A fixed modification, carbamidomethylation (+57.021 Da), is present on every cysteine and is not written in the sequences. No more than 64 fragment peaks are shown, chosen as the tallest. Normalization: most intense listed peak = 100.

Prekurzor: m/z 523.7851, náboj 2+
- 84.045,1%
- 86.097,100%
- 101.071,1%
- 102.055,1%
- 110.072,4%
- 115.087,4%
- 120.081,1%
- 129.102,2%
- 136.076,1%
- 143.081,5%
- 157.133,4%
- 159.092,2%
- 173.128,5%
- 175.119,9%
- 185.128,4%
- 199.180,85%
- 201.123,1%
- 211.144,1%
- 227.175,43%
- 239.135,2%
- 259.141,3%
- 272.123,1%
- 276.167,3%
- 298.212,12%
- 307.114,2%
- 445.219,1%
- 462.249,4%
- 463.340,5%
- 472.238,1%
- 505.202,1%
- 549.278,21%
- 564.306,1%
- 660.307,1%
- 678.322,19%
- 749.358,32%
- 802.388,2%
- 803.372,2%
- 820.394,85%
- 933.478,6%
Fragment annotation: 175.119 [y1 +R], 276.167 [y2 +T], 462.249 [y3 +W], 549.278 [y4 +S], 678.322 [y5 +E], 749.358 [y6 +A], 820.394 [y7 +A], 933.478 [y8 +L], 227.175 [b2 +LL], 298.212 [b3 +A], 259.141 [y2-NH3], 445.219 [y3-NH3], 660.307 [y5-H2O], 802.388 [y7-H2O], 803.372 [y7-NH3], 199.180 [a2], 115.087 [internal AA-CO], 143.081 [internal AA], 157.133 [internal LA-CO], 185.128 [internal LA], 272.123 [internal AAE], 84.045 [immonium E-H2O], 86.097 [immonium L/I], 102.055 [immonium E], 159.092 [immonium W]
Suggested sequence: LLAAESWTR
Assignment confidence: almost certain, 99%
Not ruled out: -
PTMs: none; Molecular formula: C47H75N13O14; Calculated mass: 1045.5556 Da; Precursor mass error: +0.0 ppm; Backbone bonds with an ion: 8 of 8; Taxon: Homo sapiens

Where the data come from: Organism(s): Homo sapiens. Recorded for this sample: strain: U2OS; treatment: hydroxyurea; time: 2 h; extract: His10-SUMO-2 conjugate purification (denaturing). Digestion of the proteins employed trypsin. How were the ions fragmented? By HCD.